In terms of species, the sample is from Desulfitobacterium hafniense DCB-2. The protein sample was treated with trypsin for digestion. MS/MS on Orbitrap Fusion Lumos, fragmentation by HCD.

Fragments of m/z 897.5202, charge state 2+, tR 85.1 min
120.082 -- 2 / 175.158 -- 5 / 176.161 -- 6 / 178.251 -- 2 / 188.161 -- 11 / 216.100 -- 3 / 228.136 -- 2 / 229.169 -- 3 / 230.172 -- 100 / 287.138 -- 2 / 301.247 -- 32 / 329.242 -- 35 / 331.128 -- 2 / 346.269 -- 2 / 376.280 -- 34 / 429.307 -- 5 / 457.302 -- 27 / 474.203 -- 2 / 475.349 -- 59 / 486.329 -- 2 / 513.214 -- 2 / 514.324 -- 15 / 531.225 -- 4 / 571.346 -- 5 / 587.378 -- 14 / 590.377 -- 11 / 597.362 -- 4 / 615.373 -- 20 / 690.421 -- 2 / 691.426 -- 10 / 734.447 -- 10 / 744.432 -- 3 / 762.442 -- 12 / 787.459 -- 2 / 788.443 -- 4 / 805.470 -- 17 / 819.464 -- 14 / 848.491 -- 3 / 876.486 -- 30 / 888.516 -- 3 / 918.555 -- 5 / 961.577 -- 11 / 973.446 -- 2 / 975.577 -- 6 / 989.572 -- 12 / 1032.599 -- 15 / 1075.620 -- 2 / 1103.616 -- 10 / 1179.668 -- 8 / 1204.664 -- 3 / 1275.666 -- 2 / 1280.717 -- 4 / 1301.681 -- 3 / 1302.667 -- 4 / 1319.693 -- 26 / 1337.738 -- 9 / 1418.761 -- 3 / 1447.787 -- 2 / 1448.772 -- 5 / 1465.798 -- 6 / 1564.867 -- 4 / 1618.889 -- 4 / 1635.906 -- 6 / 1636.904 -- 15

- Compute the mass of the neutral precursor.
  Take the m/z, subtract 1.00728, multiply what remains by 2, and you get 1793.026 Da.

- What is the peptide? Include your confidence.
  (tmt)-VQGTFGGINTDVK(tmt)
Reliability: confident, 99%

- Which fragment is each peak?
  230.172 -> intact tag, 475.349 -> y2, 329.242 -> b1, 376.280 -> y1, 301.247 -> a1, 876.486 -> b7, 457.302 -> b2, 1319.693 -> b11, 615.373 -> b4, 805.470 -> y5, 1032.599 -> y8, 514.324 -> b3, 587.378 -> a4, 819.464 -> b6, 762.442 -> b5, 989.572 -> b8, 961.577 -> a8, 590.377 -> y3, 691.426 -> y4, 1103.616 -> b9, 734.447 -> a5, 1337.738 -> y11, 1179.668 -> y9, 975.577 -> y7, 1465.798 -> y12, 429.307 -> a2, 1448.772 -> y12-NH3, 918.555 -> y6, 1302.667 -> b11-NH3, 597.362 -> b4-H2O, 1280.717 -> y10, 788.443 -> y5-NH3, 1418.761 -> b12, 1301.681 -> b11-H2O, 744.432 -> b5-H2O, 888.516 -> prec-H2O²⁺, 848.491 -> a7, 216.100 -> internal NT, 1204.664 -> b10, 120.082 -> imm(F), 486.329 -> a3, 331.128 -> internal NTD, 1447.787 -> y12-H2O, 1075.620 -> a9, 228.136 -> internal IN, 787.459 -> y5-H2O, 287.138 -> internal QGT